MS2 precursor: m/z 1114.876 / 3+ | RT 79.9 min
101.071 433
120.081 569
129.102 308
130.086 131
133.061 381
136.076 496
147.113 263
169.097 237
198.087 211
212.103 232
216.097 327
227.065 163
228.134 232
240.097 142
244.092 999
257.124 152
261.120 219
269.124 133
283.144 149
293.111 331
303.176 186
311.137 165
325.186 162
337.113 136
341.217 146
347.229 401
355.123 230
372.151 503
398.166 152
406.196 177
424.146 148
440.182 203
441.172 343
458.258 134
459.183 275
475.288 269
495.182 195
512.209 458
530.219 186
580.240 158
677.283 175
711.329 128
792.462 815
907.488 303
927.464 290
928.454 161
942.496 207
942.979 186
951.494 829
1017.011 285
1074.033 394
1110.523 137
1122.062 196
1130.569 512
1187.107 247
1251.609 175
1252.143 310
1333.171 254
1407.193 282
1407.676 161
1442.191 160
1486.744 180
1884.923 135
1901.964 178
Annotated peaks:
* 101.071 = imm Q
* 120.081 = imm F
* 129.102 = y1-H2O
* 130.086 = y1-NH3
* 136.076 = imm Y
* 147.113 = y1
* 212.103 = int PN
* 216.097 = a2
* 227.065 = b2-NH3
* 228.134 = int LN
* 244.092 = b2
* 257.124 = int QQ
* 283.144 = int FY-CO
* 293.111 = int YE
* 311.137 = int FY
* 325.186 = int PNL
* 341.217 = int ILN
* 347.229 = y3
* 355.123 = b3-NH3
* 372.151 = b3
* 406.196 = int YEI
* 440.182 = int FYE
* 441.172 = b4-H2O
* 458.258 = y4-NH3
* 459.183 = b4
* 475.288 = y4
* 512.209 = b5-H2O
* 530.219 = b5
* 677.283 = b6
* 792.462 = y7
* 1122.062 = y19-H2O++
* 1252.143 = y21++
* 1407.193 = y23++
Proposed peptide: DQQSAFYEILNM[Oxidation]PNLNEEQRNGFIQSLK
Conf.: high, 90%
Lower-ranked matches: none in contention
Molecular formula: C145H224N40O49S | Calculated monoisotopic mass: 3341.5987 Da | Intensity explained: 59% | Cleavages seen: 10 of 27 | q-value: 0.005 | Protein's organism: Staphylococcus aureus | Precursor neutral mass: 3341.606 Da | Order taken from the database: D1-Q2, E8-N21, G22-I24, S26-L27

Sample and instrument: Sample: Drosophila melanogaster. The study asks how piRNA precursors from dual-strand clusters in Drosophila ovaries are exported from the nucleus, and identifies Bootlegger and Nxf3 as required factors. Nxf3 was immunoprecipitated from wild-type ovaries and its co-purifying proteins were identified by mass spectrometry. Experimental condition: strain: w1118; material: ovary; genotype: wild type (control); time: 3-5 days old; treatment: Nxf3 immunoprecipitation; extract: anti-Nxf3 immunoprecipitate, on-bead trypsin digest. The peptides come from proteins digested with trypsin. Fragmentation: HCD; instrument: Q Exactive HF.